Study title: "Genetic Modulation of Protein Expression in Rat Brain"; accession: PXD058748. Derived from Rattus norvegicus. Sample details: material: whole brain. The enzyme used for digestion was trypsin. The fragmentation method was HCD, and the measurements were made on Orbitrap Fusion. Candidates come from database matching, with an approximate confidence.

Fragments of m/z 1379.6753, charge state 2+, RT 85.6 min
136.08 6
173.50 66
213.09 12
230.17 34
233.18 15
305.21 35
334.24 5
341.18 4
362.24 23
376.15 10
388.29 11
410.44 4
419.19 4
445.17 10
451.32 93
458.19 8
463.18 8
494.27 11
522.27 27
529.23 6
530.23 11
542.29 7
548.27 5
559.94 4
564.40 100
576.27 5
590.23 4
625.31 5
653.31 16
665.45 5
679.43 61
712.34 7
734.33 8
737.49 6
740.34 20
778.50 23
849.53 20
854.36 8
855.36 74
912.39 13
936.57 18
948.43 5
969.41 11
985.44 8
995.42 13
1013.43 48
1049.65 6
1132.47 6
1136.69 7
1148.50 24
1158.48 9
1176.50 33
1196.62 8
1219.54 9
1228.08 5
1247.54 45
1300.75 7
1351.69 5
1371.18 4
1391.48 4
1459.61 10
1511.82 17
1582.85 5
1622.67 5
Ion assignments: 451.32 y(1) | 564.40 y(2) | 679.43 y(3) | 778.50 y(4) | 849.53 y(5) | 936.57 y(6) | 1049.65 y(7) | 1136.69 y(8) | 1511.82 y(11) | 1582.85 y(12) | 362.24 b(1) | 522.27 b(2) | 653.31 b(3) | 740.34 b(4) | 855.36 b(5) | 912.39 b(6) | 1013.43 b(7) | 1176.50 b(8) | 1247.54 b(9) | 1459.61 b(11) | 1622.67 b(12) | 995.42 b(7)-18 | 1158.48 b(8)-18 | 334.24 a(1) | 494.27 a(2) | 625.31 a(3) | 712.34 a(4) | 985.44 a(7) | 1148.50 a(8) | 1219.54 a(9) | 1371.18 parent-17(2+) | 213.09 int(PD) | 376.15 int(PDY) | 463.18 int(PDYS) | 576.27 int(PDYSL) | 136.08 imm. Y | 305.21 tag ion
Peptide: [+304.2071]-GC[+57.0215]MSDGTYAPDYSLSAVDLK[+304.2071] (99%)
Molecular formula: C107[13C]14H190N24[15N]4O40S2
Explained intensity: 75%